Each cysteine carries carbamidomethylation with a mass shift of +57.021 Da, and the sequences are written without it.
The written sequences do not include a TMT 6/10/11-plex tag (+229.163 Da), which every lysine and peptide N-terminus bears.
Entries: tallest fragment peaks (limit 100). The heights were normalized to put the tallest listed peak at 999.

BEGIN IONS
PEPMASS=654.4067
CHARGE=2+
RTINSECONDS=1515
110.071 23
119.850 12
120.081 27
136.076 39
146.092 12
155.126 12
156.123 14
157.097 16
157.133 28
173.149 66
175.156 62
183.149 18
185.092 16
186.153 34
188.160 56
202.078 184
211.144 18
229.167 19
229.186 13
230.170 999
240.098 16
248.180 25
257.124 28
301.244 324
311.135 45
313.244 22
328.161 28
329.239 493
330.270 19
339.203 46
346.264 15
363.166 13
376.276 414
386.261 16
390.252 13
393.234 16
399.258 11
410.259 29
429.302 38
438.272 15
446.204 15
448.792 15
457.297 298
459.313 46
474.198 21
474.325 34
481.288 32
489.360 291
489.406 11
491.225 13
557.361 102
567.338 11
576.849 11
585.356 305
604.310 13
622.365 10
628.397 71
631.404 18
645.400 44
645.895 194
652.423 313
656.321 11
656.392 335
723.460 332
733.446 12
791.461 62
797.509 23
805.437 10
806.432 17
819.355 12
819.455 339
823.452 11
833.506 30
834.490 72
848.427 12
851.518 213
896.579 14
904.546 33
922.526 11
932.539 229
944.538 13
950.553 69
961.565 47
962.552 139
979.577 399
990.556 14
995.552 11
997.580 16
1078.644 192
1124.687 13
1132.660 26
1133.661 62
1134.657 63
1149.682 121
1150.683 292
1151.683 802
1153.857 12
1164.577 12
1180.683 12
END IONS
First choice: VQQAYLK
Est. probability: 0.99
Calculated monoisotopic mass: 1306.8015 Da | Mass error: -2.0 ppm | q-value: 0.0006 | Protein: Branched-chain-amino-acid aminotransferase (ilvE, A0A411DQG6)
Fragment annotation:
* 136.076 = immonium Y
* 230.170 = whole tag
* 257.124 = int. QQ
* 301.244 = a1+
* 328.161 = int. QQA
* 329.239 = b1+
* 363.166 = int. QAY
* 376.276 = y1+
* 429.302 = a2+
* 457.297 = b2+
* 489.360 = y2+
* 491.225 = int. QQAY
* 557.361 = a3+
* 585.356 = b3+
* 628.397 = a4+
* 645.400 = precursor-H2O++
* 645.895 = precursor-NH3++
* 652.423 = y3+
* 656.392 = b4+
* 723.460 = y4+
* 791.461 = a5+
* 819.455 = b5+
* 834.490 = y5-NH3+
* 851.518 = y5+
* 904.546 = a6+
* 932.539 = b6+
* 962.552 = y6-NH3+
* 979.577 = y6+

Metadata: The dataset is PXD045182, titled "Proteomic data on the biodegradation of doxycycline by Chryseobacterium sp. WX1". Source species: Chryseobacterium sp. P567. Experimental condition: strain: WX1; material: cells; time: 24 h; medium: doxycycline degradation medium. Protease used: trypsin. Fragment spectra were generated by HCD and measured on Orbitrap Exploris 480.